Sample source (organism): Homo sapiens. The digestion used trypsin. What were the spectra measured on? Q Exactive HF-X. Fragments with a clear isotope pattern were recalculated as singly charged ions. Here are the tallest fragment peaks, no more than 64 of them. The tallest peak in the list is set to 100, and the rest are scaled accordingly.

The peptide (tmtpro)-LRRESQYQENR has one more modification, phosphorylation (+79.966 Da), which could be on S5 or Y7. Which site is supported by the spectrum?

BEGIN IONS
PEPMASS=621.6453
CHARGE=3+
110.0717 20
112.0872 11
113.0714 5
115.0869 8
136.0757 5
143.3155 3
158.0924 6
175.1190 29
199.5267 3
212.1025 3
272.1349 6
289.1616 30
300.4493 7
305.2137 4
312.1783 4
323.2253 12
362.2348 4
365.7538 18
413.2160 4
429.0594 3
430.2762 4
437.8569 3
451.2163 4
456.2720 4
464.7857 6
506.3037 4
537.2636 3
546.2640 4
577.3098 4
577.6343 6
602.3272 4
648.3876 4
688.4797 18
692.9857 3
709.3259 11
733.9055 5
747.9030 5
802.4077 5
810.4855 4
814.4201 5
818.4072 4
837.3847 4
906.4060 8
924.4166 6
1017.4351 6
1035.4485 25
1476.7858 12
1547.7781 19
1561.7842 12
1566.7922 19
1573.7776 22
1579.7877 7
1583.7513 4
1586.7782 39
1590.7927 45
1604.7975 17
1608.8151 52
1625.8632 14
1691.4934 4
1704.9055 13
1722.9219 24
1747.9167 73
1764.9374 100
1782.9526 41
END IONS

The site is S5: (tmtpro)-LRRES(ph)QYQENR. On the basis of y(5) at 709.3259 and y(6) at 837.3847, the site that fits is S5, not Y7.

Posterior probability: 99%
Fragment annotation:
175.1190 y(1)
289.1616 y(2)
546.2640 y(4)
709.3259 y(5)
837.3847 y(6)
365.7538 b(3)++
430.2762 b(4)++
158.0924 y(1)-NH3
272.1349 y(2)-NH3
906.4060 y(7)-H3PO4
1035.4485 y(8)-H3PO4
464.7857 b(5)-H3PO4++
1476.7858 b(9)-H3PO4
112.0872 imm R-NH3
136.0757 imm Y
305.2137 cleaved tag